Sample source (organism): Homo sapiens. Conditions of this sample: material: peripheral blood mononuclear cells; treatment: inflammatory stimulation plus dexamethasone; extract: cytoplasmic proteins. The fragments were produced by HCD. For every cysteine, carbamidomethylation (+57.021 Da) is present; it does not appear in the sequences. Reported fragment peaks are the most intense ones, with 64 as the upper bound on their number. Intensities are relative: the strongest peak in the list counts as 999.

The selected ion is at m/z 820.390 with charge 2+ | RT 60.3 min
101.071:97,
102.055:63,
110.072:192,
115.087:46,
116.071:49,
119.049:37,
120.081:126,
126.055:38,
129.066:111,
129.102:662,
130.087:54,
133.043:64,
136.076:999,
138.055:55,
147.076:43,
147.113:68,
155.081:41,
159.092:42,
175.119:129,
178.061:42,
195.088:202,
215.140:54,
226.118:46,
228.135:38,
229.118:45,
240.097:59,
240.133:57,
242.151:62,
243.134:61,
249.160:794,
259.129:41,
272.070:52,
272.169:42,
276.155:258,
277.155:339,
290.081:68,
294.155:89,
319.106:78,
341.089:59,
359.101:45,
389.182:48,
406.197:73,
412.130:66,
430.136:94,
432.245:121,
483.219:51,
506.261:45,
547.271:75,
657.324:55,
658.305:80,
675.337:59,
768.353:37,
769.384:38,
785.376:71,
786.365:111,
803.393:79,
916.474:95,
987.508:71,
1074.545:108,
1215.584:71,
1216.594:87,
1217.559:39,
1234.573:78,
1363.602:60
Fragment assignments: 101.071 [imm Q], 102.055 [imm E], 133.043 [imm C(cam)], 136.076 [imm Y], 215.140 [internal-LE-CO], 242.151 [internal-LQ], 243.134 [internal-LE], 249.160 [a2], 259.129 [y2-NH3], 272.070 [internal-EC-H2O], 276.155 [y2], 277.155 [b2], 290.081 [internal-EC], 319.106 [internal-CSA], 406.197 [b3], 432.245 [y4], 547.271 [y5], 657.324 [y6-H2O], 658.305 [y6-NH3], 675.337 [y6], 785.376 [y7-H2O], 786.365 [y7-NH3], 803.393 [y7], 916.474 [y8], 987.508 [y9], 1074.545 [y10], 1217.559 [y11-NH3], 1234.573 [y11], 1363.602 [y12]
Call: YLECSALQQDGVKE, very likely, 90%
Calculated monoisotopic mass: 1638.7559 Da; Protein: Rho-related GTP-binding protein RhoG (RHOG, P84095); Precursor neutral mass: 1638.765 Da; Order taken from the database: Y1-L2, G11-V12, K13-E14